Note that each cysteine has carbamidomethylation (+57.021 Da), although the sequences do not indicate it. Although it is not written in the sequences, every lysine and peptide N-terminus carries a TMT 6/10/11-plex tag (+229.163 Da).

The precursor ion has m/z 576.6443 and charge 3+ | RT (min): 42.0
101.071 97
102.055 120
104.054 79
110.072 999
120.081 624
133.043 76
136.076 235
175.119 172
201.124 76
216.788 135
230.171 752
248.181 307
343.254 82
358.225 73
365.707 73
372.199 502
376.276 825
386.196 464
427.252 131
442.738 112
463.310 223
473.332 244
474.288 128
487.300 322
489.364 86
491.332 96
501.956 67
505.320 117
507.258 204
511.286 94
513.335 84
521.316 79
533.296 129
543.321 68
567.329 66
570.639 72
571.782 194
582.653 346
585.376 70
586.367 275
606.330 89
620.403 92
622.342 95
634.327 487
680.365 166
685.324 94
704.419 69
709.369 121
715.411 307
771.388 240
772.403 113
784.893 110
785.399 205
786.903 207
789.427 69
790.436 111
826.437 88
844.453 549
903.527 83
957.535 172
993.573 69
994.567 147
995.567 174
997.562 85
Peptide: IMCHLEEVGLAAR
Confidence in the match: almost certain, 99%
Chemical formula: C71[13C]4H127N20[15N]O21S2
Matched intensity: 46%
Stretches of unproven order: M2-C3, G9-A12
Fragment ions:
102.055 imm. E
104.054 imm. M
110.072 imm. H
133.043 imm. C(cam)
175.119 y1
230.171 intact tag
343.254 b1
386.196 b4 2+
442.738 b5 2+
487.300 y5
507.258 b6 2+
570.639 p-H2O 3+
571.782 b7 2+
586.367 y6
606.330 a3
634.327 b3
715.411 y7
771.388 b4
826.437 y8-H2O
844.453 y8
957.535 y9

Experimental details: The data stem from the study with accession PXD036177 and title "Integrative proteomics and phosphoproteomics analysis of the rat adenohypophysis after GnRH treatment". Sampled organism(s): Rattus norvegicus. The sample: material: adenohypophysis; multiplexed conditions: negative control and GnRH (gonadorelin) treated. Peptides were produced with trypsin as the protease. The spectra come from Q Exactive HF, and fragmentation was by HCD.